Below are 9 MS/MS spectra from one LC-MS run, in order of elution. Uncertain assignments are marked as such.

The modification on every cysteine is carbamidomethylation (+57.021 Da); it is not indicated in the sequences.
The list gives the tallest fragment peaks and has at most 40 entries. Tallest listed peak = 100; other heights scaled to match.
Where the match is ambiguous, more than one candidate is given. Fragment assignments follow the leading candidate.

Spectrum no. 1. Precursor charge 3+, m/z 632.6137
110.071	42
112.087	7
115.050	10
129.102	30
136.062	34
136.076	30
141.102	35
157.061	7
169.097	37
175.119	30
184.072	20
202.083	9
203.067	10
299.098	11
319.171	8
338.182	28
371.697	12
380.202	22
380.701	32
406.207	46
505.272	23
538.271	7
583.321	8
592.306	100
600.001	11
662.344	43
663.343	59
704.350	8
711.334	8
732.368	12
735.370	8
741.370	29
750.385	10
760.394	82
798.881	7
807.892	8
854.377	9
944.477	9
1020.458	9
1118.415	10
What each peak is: 175.12 = y1; 319.17 = y3; 406.21 = y4; 505.27 = y5; 592.31 = y6; 663.34 = y7; 760.39 = y8; 380.70 = y8^2; 944.48 = y10; 711.33 = y14^2; 115.05 = b2; 202.08 = b3; 371.70 = y8-H2O^2; 662.34 = y14-H3PO4^2; 741.37 = y16-H3PO4^2; 798.88 = y17-H3PO4^2; 184.07 = b3-H2O; 299.10 = b4-H2O; 854.38 = b10-H3PO4; 1118.42 = b12-H2O; 141.10 = int(PA-CO); 169.10 = int(PA); 203.07 = int(SD); 112.09 = immonium R-NH3
Candidate: GGSDGTPRGS(ph)PSPASVSSGR
Chance of being right: 95%
Modifications: phosphorylation on S10
Calculated mass: 1894.8170 Da
Protein's organism: Homo sapiens
Observed mass: 1894.819 Da

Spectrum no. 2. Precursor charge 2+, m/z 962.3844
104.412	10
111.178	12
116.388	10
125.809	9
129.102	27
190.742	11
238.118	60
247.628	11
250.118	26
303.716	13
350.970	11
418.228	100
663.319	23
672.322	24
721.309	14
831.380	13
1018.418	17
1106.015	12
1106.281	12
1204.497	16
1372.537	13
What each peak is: 418.23 = y4; 1018.42 = y10; 1204.50 = y12; 129.10 = y1-H2O; 721.31 = y15-H3PO4^2
Candidate: DAPTS(ph)PASVASSSST(ph)PSSK
Chance of being right: 15%
Not ruled out: DAPTS(ph)PASVASSS(ph)STPSSK 10%; DAPTS(ph)PASVASS(ph)SSTPSSK 10%; DAPTS(ph)PASVASSSS(ph)TPSSK 5%
Observed mass: 1922.754 Da

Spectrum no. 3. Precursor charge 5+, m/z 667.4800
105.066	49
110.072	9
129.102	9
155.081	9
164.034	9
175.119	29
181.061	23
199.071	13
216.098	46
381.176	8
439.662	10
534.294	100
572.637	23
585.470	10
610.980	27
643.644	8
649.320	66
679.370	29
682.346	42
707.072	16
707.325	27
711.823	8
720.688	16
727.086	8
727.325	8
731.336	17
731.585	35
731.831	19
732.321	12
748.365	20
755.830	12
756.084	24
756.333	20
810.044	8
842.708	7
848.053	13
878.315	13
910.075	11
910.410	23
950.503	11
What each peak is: 175.12 = y1; 950.50 = y8; 679.37 = y12^2; 216.10 = b2; 199.07 = b2-NH3; 110.07 = immonium H
Candidate: SQPPGEDS(ph)DTDVDDDS(ph)RPPGRPAEVHLER
Chance of being right: 25%
Not ruled out: SQPPGEDS(ph)DT(ph)DVDDDSRPPGRPAEVHLER 20%; SQPPGEDSDT(ph)DVDDDS(ph)RPPGRPAEVHLER 15%
Observed mass: 3332.364 Da

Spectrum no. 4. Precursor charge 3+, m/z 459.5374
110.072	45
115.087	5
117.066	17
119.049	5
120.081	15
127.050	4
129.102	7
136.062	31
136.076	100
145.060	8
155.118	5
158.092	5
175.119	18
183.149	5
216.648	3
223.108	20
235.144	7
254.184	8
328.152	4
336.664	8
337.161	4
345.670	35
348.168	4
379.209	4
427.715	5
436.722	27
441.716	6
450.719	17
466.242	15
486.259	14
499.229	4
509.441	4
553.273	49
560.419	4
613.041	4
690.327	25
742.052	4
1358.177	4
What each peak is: 175.12 = y1; 379.21 = y3; 466.24 = y4; 553.27 = y5; 690.33 = y6; 345.67 = y6^2; 145.06 = b2; 158.09 = y1-NH3; 336.66 = y6-H2O^2; 436.72 = y8-H3PO4^2; 486.26 = y9-H3PO4^2; 127.05 = b2-H2O; 117.07 = a2; 110.07 = immonium H; 120.08 = immonium F; 136.08 = immonium Y
Candidate: GSYVS(ph)IHSSGFR
Chance of being right: 99%
Modifications: phosphorylation on S5
Calculated mass: 1375.5922 Da
Observed mass: 1375.590 Da

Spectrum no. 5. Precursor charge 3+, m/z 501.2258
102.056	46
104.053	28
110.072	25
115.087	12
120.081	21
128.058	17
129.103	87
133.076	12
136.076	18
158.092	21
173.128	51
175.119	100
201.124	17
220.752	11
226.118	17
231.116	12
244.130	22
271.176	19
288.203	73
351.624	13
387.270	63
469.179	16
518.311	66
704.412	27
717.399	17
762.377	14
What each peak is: 175.12 = y1; 288.20 = y2; 387.27 = y3; 518.31 = y4; 762.38 = y6; 244.13 = b2; 158.09 = y1-NH3; 271.18 = y2-NH3; 226.12 = b2-H2O; 173.13 = int(SI-CO); 201.12 = int(SI); 231.12 = int(MV); 102.06 = immonium E; 104.05 = immonium M
Candidate: KDSIS(ph)EDEMVLR
Chance of being right: 50%
Not ruled out: KDS(ph)ISEDEMVLR 45%
Protein's organism: Homo sapiens
Observed mass: 1500.656 Da

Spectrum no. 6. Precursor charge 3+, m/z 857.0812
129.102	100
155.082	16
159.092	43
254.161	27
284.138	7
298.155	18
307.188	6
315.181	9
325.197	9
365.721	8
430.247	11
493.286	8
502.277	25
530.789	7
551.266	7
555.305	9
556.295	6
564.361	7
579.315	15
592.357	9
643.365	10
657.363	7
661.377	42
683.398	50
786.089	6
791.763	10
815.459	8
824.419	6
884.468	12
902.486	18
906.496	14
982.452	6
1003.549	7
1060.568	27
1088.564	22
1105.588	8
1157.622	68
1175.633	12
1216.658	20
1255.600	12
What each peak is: 430.25 = y3; 683.40 = y5; 551.27 = y9^2; 1255.60 = y11; 254.16 = b2; 325.20 = b3; 493.29 = b5; 592.36 = b6; 129.10 = y1-H2O; 315.18 = y2-H2O; 906.50 = y8-H3PO4; 1003.55 = y9-H3PO4; 502.28 = y9-H3PO4^2; 1060.57 = y10-H3PO4; 530.79 = y10-H3PO4^2; 1157.62 = y11-H3PO4; 579.32 = y11-H3PO4^2; 643.37 = y12-H3PO4^2; 307.19 = b3-H2O; 661.38 = b7-H3PO4; 815.46 = b9-H3PO4; 902.49 = b10-H3PO4; 982.45 = b10-H2O; 1088.56 = b11-H3PO4; 1216.66 = b12-H3PO4; 657.36 = b13-H3PO4^2; 564.36 = a6; 824.42 = parent-H3PO4^3; 155.08 = int(PG); 284.14 = int(PW); 159.09 = immonium W
Candidate: RPAPAVS(ph)PGSWKPGPPGS(ph)PRPWK
Chance of being right: 98%
Modifications: phosphorylation on S7 and phosphorylation on S18
Calculated mass: 2568.2192 Da
Protein's organism: Homo sapiens
Observed mass: 2568.222 Da

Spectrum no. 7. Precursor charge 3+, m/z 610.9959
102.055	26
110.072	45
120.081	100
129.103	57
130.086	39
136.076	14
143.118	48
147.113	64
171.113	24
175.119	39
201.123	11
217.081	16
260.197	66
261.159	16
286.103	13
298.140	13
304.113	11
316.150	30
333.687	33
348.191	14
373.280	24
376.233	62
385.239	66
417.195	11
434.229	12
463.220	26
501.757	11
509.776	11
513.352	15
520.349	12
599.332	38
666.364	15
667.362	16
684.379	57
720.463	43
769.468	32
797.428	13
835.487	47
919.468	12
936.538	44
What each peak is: 147.11 = y1; 260.20 = y2; 373.28 = y3; 520.35 = y4; 720.46 = y6; 835.49 = y7; 936.54 = y8; 129.10 = y1-H2O; 130.09 = y1-NH3; 684.38 = b7-H3PO4; 286.10 = int(TDS-H2O); 298.14 = int(DSL-H2O); 304.11 = int(TDS); 316.15 = int(DSL); 348.19 = int(SLF); 417.20 = int(LTDS); 463.22 = int(DSLF); 120.08 = immonium F
Candidate: KRVSS(ph)SGLTDSLFILK
Chance of being right: 35%
Not ruled out: KRVS(ph)SSGLTDSLFILK 35%; KRVSSS(ph)GLTDSLFILK 30%
Protein's organism: Homo sapiens
Observed mass: 1829.966 Da

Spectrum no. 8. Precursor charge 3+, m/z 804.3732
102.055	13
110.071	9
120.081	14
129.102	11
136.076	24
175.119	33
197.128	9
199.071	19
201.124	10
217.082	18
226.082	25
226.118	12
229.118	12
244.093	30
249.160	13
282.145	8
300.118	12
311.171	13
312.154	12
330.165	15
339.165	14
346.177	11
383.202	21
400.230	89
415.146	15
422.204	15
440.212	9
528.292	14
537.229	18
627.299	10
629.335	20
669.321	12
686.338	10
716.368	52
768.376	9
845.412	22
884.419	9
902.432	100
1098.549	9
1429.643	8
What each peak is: 175.12 = y1; 400.23 = y3; 528.29 = y4; 629.34 = y5; 716.37 = y6; 845.41 = y7; 902.43 = y8; 244.09 = b2; 686.34 = b6; 383.20 = y3-NH3; 884.42 = y8-H2O; 1098.55 = y10-H3PO4; 1429.64 = y13-H3PO4; 226.08 = b2-H2O; 339.17 = b3-H2O; 440.21 = b4-H2O; 768.38 = b7-NH3; 102.06 = a1; 199.07 = int(TD-H2O); 201.12 = int(DL-CO); 217.08 = int(TD); 226.12 = int(QP); 229.12 = int(DL); 312.15 = int(LTD-H2O); 330.17 = int(LTD)
Candidate: ENLTDLVVDTDT(ph)LGESTQPQR
Chance of being right: 90%
Not ruled out: ENLTDLVVDT(ph)DTLGESTQPQR 10%
Modifications: phosphorylation on T12
Calculated mass: 2410.0901 Da
Protein's organism: Homo sapiens
Observed mass: 2410.098 Da

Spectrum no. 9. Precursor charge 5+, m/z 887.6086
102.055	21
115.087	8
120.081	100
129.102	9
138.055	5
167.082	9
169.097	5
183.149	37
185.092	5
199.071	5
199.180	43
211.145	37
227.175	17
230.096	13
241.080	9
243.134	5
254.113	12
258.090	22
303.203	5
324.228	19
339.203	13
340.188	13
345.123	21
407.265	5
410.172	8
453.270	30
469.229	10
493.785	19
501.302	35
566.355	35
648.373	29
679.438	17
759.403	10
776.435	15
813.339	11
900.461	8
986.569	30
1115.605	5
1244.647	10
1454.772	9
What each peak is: 303.20 = y3; 501.30 = y5; 648.37 = y6; 776.44 = y7; 986.57 = y9; 493.79 = y9^2; 1115.61 = y10; 1244.65 = y11; 1454.77 = y13; 227.18 = b2; 324.23 = b3; 679.44 = b6; 129.10 = y1-H2O; 759.40 = y7-NH3; 199.18 = a2; 169.10 = int(AP); 183.15 = int(IP-CO); 211.15 = int(IP); 230.10 = int(PC-CO); 243.13 = int(LE); 258.09 = int(PC); 339.20 = int(PLQ); 340.19 = int(ELP); 410.17 = int(FFD); 453.27 = int(PLLE); 469.23 = int(PLEE); 566.36 = int(PLLEL); 102.06 = immonium E; 120.08 = immonium F
Candidate: IIPLLELPS(ph)VSEDDSEEEFFDAPCS(ph)PLEEPLQFPTGVK
Chance of being right: 40%
Not ruled out: IIPLLELPSVS(ph)EDDSEEEFFDAPCS(ph)PLEEPLQFPTGVK 20%; IIPLLELPSVSEDDS(ph)EEEFFDAPCS(ph)PLEEPLQFPTGVK 15%; IIPLLELPS(ph)VS(ph)EDDSEEEFFDAPCSPLEEPLQFPTGVK 5%
Observed mass: 4433.007 Da

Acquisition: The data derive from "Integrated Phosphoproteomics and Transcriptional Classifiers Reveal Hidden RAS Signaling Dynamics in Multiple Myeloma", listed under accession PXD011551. Sample from Homo sapiens. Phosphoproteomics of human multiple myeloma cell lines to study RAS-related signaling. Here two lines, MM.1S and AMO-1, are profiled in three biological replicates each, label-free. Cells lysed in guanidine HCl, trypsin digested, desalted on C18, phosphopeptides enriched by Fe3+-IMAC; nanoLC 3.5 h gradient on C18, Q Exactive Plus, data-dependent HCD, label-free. Sample details: health: multiple myeloma; strain: MM.1S; extract: phosphopeptide enrichment (Fe3+-IMAC). The peptides come from proteins digested with trypsin. How were the spectra acquired? On Q Exactive Plus, using HCD.